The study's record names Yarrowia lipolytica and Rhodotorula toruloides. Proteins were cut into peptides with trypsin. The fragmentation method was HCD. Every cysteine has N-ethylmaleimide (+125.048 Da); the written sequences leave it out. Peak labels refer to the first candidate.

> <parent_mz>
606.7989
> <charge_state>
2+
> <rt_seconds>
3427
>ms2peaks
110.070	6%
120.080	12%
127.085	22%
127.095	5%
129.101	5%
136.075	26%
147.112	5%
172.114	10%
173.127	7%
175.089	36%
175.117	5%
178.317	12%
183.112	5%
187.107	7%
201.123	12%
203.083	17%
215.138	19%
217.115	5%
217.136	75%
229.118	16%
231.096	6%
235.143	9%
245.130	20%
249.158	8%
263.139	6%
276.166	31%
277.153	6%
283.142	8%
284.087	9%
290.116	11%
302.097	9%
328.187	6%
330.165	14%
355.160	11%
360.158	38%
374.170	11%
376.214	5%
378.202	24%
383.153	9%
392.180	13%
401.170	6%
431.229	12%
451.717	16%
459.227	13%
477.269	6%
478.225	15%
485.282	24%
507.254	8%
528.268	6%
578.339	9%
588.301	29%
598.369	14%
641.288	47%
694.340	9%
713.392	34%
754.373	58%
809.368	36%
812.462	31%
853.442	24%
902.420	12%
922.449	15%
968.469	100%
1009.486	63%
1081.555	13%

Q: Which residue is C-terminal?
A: That is arginine (R).

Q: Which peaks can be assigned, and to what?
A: 136.075 imm Y | 175.117 y1+ | 201.123 internal-ID-CO | 217.136 a2+ | 229.118 internal-ID | 245.130 b2+ | 249.158 internal-LY-CO | 276.166 y2+ | 277.153 internal-LY | 328.187 internal-IDV | 360.158 b3+ | 374.170 y3-NH3+ | 431.229 a4+ | 459.227 b4+ | 478.225 y4+ | 641.288 y5+ | 754.373 y6+ | 853.442 y7+ | 968.469 y8+ | 1081.555 y9+

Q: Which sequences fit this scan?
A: MIDVLYSDTR
Confidence in the match: confident, 99%
Next best: none close
Looks chimeric with: EGDVVDLPGVGR (2+, m/z 606.81): 302.097 b3+ | 485.282 y5+ | 598.369 y6+ | 713.392 y7+ | 812.462 y8+